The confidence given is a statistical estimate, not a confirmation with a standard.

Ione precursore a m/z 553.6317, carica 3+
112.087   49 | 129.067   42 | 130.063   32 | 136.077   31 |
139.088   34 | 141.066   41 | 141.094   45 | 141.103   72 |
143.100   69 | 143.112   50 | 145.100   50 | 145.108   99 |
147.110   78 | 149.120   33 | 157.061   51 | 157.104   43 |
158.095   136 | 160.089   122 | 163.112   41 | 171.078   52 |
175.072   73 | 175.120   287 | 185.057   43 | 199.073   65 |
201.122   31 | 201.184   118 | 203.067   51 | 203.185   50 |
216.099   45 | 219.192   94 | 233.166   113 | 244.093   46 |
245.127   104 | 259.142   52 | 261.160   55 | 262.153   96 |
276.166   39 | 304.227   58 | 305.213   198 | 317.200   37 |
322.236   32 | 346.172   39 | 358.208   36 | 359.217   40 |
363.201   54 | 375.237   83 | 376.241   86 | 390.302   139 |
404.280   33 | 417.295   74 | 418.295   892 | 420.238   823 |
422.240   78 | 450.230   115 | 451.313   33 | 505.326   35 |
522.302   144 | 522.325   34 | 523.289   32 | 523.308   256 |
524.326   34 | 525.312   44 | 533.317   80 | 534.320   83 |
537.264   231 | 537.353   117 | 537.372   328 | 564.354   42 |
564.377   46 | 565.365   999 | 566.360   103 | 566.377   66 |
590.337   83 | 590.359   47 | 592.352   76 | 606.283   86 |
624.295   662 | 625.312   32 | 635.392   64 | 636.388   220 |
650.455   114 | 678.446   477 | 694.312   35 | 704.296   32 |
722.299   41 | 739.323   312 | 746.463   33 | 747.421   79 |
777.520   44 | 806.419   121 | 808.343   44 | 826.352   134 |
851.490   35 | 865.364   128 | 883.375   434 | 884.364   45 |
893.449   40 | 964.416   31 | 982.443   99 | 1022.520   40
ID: (itraq8)-LFIVGSNSSSSTR - 90%
Chemical formula: C64[13C]7H119N20[15N]O24
Bond coverage: 10 of 12
Source protein: Glutamate--cysteine ligase regulatory subunit (Gclm, O09172)
Residues: 95-107
Neutral mass: 1657.873 Da
Fragment ions: 175.120 -> y1+; 276.166 -> y2+; 363.201 -> y3+; 450.230 -> y4+; 537.264 -> y5+; 624.295 -> y6+; 418.295 -> b1+; 565.365 -> b2+; 678.446 -> b3+; 777.520 -> b4+; 158.095 -> y1-NH3+; 259.142 -> y2-NH3+; 346.172 -> y3-NH3+; 606.283 -> y6-H2O+; 808.343 -> y8-NH3+; 865.364 -> y9-NH3+; 390.302 -> a1+; 537.372 -> a2+; 650.455 -> a3+; 157.061 -> internal SS-H2O; 175.072 -> internal SS; 233.166 -> internal FI-CO; 261.160 -> internal FI; 112.087 -> immonium R-NH3; 305.213 -> cleaved tag
Apparently also in the isolation window: (itraq8)-DLGTDSQIFISR (3+, m/z 552.63): 262.153 -> y2+; 375.237 -> y3+; 522.302 -> y4+; 635.392 -> y5+; 806.419 -> b5+; 893.449 -> b6+

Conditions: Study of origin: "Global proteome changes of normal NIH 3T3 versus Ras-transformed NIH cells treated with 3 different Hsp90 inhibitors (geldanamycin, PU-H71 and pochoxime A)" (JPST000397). The sample derives from Mus musculus. The sample: material: cultured fibroblast cells; time: 24 h treatment; medium: DMEM with 10% fetal bovine serum; mixed in run: normal NIH-3T3 and Ras-transformed NIH-3T3 cells treated with vehicle (DMSO), geldanamycin, PU-H71 or pochoxime A. The peptides result from digestion with trypsin. Instrument = TripleTOF 5600.